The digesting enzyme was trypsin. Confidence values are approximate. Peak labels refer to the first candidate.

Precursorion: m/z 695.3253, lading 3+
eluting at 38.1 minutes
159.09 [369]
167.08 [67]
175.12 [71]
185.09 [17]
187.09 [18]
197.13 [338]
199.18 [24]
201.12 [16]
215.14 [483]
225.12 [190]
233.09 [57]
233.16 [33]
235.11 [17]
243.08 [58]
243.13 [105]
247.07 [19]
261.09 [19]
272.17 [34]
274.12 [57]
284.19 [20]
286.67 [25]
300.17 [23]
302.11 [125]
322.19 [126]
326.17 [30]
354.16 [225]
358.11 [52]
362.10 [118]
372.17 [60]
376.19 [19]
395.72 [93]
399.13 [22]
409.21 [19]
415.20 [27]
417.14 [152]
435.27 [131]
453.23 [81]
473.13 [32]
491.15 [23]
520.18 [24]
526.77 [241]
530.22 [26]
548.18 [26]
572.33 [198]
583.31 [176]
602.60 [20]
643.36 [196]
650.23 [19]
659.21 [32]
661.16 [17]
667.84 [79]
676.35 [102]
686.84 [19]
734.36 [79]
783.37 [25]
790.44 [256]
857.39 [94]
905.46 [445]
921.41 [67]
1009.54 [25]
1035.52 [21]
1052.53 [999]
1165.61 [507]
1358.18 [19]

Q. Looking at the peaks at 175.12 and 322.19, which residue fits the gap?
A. The residue mass of phenylalanine (F) is 147.07, which matches the gap of 147.07.

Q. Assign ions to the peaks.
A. [(1052.53, "y8"), (1165.61, "y9"), (215.14, "a2"), (905.46, "y7"), (159.09, "imm W"), (790.44, "y6"), (526.77, "y8^2+"), (354.16, "b3-H2O"), (572.33, "y4"), (643.36, "y5"), (225.12, "b2-H2O"), (583.31, "y9^2+"), (417.14, "int(DDW)"), (435.27, "y3"), (322.19, "y2"), (302.11, "int(DW)"), (362.10, "int(MDD)"), (243.13, "b2"), (676.35, "y10^2+"), (395.72, "y6^2+"), (453.23, "y7^2+"), (667.84, "y10-NH3^2+"), (175.12, "y1"), (921.41, "y14^2+"), (372.17, "b3"), (243.08, "int(EM-H2O)"), (233.09, "int(EM-CO)"), (274.12, "int(DW-CO)"), (272.17, "int(WL-CO)"), (415.20, "int(DWL)"), (548.18, "int(MDDW)"), (530.22, "int(DDWL)"), (286.67, "y4^2+"), (300.17, "int(WL)"), (491.15, "int(EMDD)"), (376.19, "int(LFD)"), (247.07, "int(MD)"), (261.09, "int(EM)")]

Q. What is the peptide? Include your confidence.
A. ELEMDDWLFDFAHLFR
Chance of being right: 0.99
Alternative assignments: none close